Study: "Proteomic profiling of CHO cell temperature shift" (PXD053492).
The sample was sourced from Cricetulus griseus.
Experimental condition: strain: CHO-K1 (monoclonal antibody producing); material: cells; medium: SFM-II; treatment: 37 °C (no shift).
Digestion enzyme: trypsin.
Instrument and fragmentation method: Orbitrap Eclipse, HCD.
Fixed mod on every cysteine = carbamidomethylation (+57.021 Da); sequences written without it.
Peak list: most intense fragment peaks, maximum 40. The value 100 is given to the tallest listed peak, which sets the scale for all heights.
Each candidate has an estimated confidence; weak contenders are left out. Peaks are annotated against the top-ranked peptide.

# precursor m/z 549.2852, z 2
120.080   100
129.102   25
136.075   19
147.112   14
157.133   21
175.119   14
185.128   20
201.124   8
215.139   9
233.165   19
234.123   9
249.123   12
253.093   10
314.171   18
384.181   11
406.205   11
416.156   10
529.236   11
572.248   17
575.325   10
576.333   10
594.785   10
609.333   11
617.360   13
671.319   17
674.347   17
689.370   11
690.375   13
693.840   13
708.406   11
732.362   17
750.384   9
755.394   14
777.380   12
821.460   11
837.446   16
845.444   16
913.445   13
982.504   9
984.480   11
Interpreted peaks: a(2) 157.13, b(2) 185.13, b(3) 314.17, y(5) 572.25, y(6) 671.32, y(8) 913.45, y(9) 984.48
Top candidate: LAEIVGMHDL - 99%
Modifications: none; Chemical formula: C48H80N12O15S; Theoretical neutral mass: 1096.5587 Da; Mass error: -2.6 ppm; Matched intensity: 19%; From protein: Very long-chain specific acyl-CoA dehydrogenase, mitochondrial (Acadvl, G3GYA2); Organism: Cricetulus griseus; Neutral mass: 1096.556 Da